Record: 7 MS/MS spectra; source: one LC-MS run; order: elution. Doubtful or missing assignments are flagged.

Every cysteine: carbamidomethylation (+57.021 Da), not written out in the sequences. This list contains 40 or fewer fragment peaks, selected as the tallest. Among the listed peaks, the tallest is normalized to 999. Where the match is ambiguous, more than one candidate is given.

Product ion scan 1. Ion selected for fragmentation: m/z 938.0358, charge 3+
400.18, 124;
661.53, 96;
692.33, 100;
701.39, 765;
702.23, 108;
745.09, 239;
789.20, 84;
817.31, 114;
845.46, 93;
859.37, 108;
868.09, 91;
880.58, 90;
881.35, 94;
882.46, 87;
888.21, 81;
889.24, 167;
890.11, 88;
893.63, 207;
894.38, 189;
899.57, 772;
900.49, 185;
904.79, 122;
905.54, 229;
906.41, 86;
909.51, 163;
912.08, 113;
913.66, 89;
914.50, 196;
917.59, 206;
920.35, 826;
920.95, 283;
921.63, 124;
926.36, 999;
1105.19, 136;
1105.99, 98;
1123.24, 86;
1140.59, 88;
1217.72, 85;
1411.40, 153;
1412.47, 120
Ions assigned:
m/z 400.18: y4
m/z 1217.72: y13
m/z 701.39: y15++ +PS
m/z 745.09: y16++ +S
m/z 845.46: y19++ +GSG
m/z 889.24: y20++ +S
m/z 917.59: y21++ +G
m/z 1105.19: y26++
m/z 1411.40: b19
m/z 920.95: b24++
m/z 817.31: b11-H2O or y18++
m/z 912.08: y22-H3PO4++ or b24-H2O++
m/z 1123.24: b15 or b29++
m/z 905.54: prec-H3PO4+++
m/z 1412.47: b19 13C
Plausible peptides:
  GGGGNSSSSGSGSGSGSGSPSTGSSGSSSS[Phospho]PGAR 35%
  GGGGNSSSSGSGSGSGSGSPSTGSS[Phospho]GSSSSPGAR 15%
  GGGGNSSSSGSGSGSGSGSPSTGSSGS[Phospho]SSSPGAR 15%
  GGGGNSSSSGSGSGSGSGSPSTGSSGSSS[Phospho]SPGAR 10%
Positional isomers that this scan does not fully resolve.

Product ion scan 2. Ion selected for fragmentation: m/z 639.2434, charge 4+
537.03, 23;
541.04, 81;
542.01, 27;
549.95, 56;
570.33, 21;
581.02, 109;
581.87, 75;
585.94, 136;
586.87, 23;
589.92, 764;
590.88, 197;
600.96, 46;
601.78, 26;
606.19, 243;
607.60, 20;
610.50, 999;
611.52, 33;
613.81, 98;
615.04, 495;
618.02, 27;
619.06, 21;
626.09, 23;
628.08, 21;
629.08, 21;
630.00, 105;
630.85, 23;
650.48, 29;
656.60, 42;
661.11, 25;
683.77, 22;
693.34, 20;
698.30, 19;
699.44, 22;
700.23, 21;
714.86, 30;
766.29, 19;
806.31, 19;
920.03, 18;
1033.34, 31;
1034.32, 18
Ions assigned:
m/z 585.94: y10++
m/z 714.86: y12++ +EE
m/z 613.81: y16+++
m/z 581.02: y16-H3PO4+++
m/z 615.04: prec-H3PO4++++
Plausible peptides:
  EKAEEEGGS[Phospho]EEEGSDRS[Phospho]PQESK 50%
  EKAEEEGGS[Phospho]EEEGSDRSPQES[Phospho]K 20%
  EKAEEEGGS[Phospho]EEEGS[Phospho]DRSPQESK 10%
Positional isomers that this scan does not fully resolve.

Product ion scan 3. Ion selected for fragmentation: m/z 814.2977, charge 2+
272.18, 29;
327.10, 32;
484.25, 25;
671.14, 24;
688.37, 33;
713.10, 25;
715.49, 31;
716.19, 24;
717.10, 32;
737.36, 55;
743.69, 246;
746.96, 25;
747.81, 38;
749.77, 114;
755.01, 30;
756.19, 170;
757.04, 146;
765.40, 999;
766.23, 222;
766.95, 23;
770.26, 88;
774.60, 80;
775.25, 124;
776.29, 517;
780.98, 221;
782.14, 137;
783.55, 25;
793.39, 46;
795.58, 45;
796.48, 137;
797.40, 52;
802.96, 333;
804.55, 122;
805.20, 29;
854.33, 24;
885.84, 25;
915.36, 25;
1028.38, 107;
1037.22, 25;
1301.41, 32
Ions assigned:
m/z 671.14: y6
m/z 915.36: y8 +DE
m/z 1301.41: y12
m/z 327.10: b4
m/z 713.10: b8
m/z 272.18: y3-NH3
m/z 688.37: y14-H3PO4++
m/z 765.40: prec-H3PO4++
m/z 805.20: prec-H2O++
Plausible peptides:
  GPGDGAEEDES[Phospho]NTGGR 65%
  GPGDGAEEDESNT[Phospho]GGR 25%
Positional isomers that this scan does not fully resolve.

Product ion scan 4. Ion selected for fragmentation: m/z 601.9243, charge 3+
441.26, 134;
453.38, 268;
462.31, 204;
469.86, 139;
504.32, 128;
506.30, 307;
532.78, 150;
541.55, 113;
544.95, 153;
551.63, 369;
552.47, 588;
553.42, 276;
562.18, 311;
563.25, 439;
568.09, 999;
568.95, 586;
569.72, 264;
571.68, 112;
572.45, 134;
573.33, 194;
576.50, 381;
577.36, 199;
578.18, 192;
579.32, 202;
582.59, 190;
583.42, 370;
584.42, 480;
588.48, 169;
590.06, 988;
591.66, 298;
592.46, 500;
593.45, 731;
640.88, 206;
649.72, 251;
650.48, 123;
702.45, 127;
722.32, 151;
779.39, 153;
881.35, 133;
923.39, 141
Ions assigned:
m/z 506.30: y4
m/z 593.45: y5 +S
m/z 722.32: y6 +E
m/z 779.39: y7 +G
m/z 923.39: y9 +GS
m/z 462.31: y9++
m/z 562.18: y11++ +SI
m/z 881.35: b8
m/z 441.26: b8++
m/z 469.86: b9++ +G
m/z 504.32: b10-H2O++
m/z 532.78: b11-H2O++
m/z 649.72: b13++ or b14-H3PO4++
Plausible peptides:
  THSTSS[Phospho]SIGSGESPFSR 30%
  THSTS[Phospho]SSIGSGESPFSR 25%
  THSTSSS[Phospho]IGSGESPFSR 15%
  THS[Phospho]TSSSIGSGESPFSR 10%
Positional isomers that this scan does not fully resolve.

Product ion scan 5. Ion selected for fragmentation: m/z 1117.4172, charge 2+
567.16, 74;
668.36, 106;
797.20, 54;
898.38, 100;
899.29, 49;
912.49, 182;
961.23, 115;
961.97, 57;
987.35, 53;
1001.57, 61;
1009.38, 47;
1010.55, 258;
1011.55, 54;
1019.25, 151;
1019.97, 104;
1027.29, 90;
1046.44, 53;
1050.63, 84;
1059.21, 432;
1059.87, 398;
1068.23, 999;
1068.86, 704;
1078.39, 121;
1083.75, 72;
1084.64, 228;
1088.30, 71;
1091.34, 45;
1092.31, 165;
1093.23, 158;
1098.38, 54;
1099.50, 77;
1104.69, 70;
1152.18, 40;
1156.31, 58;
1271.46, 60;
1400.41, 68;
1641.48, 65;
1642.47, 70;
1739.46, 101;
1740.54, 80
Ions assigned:
m/z 567.16: y4
m/z 668.36: y5 +T
m/z 797.20: y6 +E
m/z 898.38: y7 +T
m/z 1027.29: y8 +E
m/z 1156.31: y9 +E
m/z 1271.46: y10 +D
m/z 1400.41: y11 +E
m/z 1739.46: y14 +GS[Phospho]D
m/z 1078.39: b9
m/z 1009.38: y8-H2O
m/z 1641.48: y14-H3PO4
m/z 961.23: y16-H3PO4++
m/z 1010.55: y16++ or y8-NH3
m/z 1068.23: prec-H3PO4++
m/z 899.29: y7 13C
m/z 1642.47: y14-H3PO4 13C
m/z 1740.54: y14 13C
Plausible peptides:
  LTS[Phospho]IGS[Phospho]DEDEETETYQEK 90%
  LT[Phospho]SIGS[Phospho]DEDEETETYQEK 5%
Positional isomers that this scan does not fully resolve.
Elemental formula: C85H134N20O46P2 | Precursor mass error: -1.7 ppm | Backbone bonds with an ion: 9 of 17

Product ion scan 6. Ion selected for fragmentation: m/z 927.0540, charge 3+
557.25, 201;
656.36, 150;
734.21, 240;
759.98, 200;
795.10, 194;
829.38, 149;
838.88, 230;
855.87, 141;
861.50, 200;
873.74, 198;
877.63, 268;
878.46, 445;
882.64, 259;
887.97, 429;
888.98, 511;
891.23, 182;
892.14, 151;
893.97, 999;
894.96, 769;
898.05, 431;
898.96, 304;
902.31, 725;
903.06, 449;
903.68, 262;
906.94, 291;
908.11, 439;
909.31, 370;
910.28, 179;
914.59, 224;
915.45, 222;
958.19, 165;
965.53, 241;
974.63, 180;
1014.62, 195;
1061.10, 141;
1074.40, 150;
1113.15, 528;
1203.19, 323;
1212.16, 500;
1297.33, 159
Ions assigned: -
Plausible peptides: none found

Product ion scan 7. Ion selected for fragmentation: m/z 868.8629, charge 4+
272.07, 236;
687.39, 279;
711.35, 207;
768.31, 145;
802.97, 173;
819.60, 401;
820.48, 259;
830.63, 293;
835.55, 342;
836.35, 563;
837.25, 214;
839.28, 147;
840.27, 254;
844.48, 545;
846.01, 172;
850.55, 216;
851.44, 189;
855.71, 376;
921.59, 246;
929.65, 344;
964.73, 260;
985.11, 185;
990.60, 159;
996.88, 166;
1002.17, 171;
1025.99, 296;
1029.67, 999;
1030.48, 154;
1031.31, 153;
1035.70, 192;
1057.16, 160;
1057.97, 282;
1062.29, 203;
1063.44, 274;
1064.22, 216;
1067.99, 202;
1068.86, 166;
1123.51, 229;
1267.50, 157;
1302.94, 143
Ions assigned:
m/z 272.07: y2 +PR
m/z 687.39: y6
m/z 1123.51: y19++
m/z 1302.94: y23++
m/z 921.59: y25+++ +GT
m/z 1002.17: y27+++ +IE
m/z 1025.99: y28+++ +A
m/z 1063.44: y29+++ +L
m/z 711.35: b7
m/z 768.31: b8 +G
m/z 836.35: y15-H3PO4++ or y23-H3PO4+++
m/z 964.73: b19++ or y26+++
m/z 844.48: prec-H3PO4++++
Plausible peptides:
  NGILAIEGTGSDVDDDMS[Phospho]GDEKQDNESNVDPR 55%
  NGILAIEGTGS[Phospho]DVDDDMSGDEKQDNESNVDPR 15%
  NGILAIEGTGSDVDDDMSGDEKQDNES[Phospho]NVDPR 10%
  NGILAIEGT[Phospho]GSDVDDDMSGDEKQDNESNVDPR 5%
Positional isomers that this scan does not fully resolve.

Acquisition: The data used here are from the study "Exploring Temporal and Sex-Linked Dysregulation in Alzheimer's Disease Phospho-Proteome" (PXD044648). The biological source of the sample is Mus musculus. Global hippocampal phosphoproteome profiling of the 5XFAD familial Alzheimer's disease mouse model versus wild-type mice across three ages (three, six and nine months) with equal numbers of males and females. These runs belong to the nine-month time point. Sample details: material: hippocampus; time: 9 months of age; extract: TiO2-enriched phosphopeptides. Digested with trypsin. Peptides were fragmented with CID and the spectra were recorded on LTQ Orbitrap Elite. Expect fragment mass errors of up to 0.5 m/z.